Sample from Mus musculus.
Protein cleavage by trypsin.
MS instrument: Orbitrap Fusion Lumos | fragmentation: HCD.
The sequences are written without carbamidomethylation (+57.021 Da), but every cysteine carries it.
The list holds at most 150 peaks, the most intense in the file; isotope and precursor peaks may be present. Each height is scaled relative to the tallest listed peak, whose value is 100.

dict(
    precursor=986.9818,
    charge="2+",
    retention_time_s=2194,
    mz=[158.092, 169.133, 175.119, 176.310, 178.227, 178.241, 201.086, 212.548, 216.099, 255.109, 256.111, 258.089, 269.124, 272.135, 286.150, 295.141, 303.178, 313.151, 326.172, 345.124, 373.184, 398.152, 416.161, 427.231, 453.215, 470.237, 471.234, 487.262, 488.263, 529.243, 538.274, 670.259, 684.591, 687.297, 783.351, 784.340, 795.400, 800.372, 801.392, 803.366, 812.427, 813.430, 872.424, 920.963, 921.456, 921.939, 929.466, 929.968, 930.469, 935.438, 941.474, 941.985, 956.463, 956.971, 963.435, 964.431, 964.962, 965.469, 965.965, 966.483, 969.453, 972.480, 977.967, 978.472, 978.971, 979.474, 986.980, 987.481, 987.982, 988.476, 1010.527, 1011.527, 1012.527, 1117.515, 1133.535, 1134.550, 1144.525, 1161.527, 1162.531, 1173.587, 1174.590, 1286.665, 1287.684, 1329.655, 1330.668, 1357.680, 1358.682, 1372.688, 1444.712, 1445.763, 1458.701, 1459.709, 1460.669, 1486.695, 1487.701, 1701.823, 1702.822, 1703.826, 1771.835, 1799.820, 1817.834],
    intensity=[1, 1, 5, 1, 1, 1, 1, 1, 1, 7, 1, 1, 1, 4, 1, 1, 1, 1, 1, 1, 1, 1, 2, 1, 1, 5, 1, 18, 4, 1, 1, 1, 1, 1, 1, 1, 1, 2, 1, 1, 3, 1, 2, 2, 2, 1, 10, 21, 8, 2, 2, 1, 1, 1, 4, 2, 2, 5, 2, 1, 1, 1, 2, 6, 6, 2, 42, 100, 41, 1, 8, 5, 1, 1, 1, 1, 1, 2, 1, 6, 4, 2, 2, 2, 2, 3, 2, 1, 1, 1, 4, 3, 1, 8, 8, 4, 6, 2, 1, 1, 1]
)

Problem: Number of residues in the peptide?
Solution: The peptide has 17 residues.

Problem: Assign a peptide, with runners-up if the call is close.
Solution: DRPCSAIYPTPVEPSQR, 99%

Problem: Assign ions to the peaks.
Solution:
ion	m/z
y1	175.119
y2	303.178
y4	487.262
y7	812.427
y9	1010.527
y10	1173.587
y11	1286.665
y15	1701.823
y16^2+	929.466
b2	272.135
b7	800.372
b8	963.435
b10	1161.527
b13	1486.695
y1-NH3	158.092
y2-NH3	286.150
y3-NH3	373.184
y4-NH3	470.237
y7-NH3	795.400
b2-NH3	255.109
b6-NH3	670.259
b7-NH3	783.351
a8	935.438
a10	1133.535
a13	1458.701
p-H2O^2+	977.967
p-NH3^2+	978.472
p^2+	986.980
internal SQ	216.099
internal PC	258.089
internal PSQ-H2O	295.141
internal PSQ	313.151
internal PVE	326.172
internal PCS	345.124
internal PCSA	416.161
internal PCSAI	529.243
b2-NH3 13C	256.111
y4 13C	488.263
y7 13C	813.430
y16^2+ 13C	929.968
y16^2+ 13C2	930.469
b8 13C	964.431
p-NH3^2+ 13C	978.971
p-NH3^2+ 13C2	979.474
y9 13C	1011.527
y9 13C2	1012.527
b10 13C	1162.531
y10 13C	1174.590
a13 13C	1459.709
b13 13C	1487.701
y15 13C	1702.822
y15 13C2	1703.826

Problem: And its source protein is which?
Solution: Dedicator of cytokinesis protein 4 (Dock4, P59764), residues 1729 to 1745.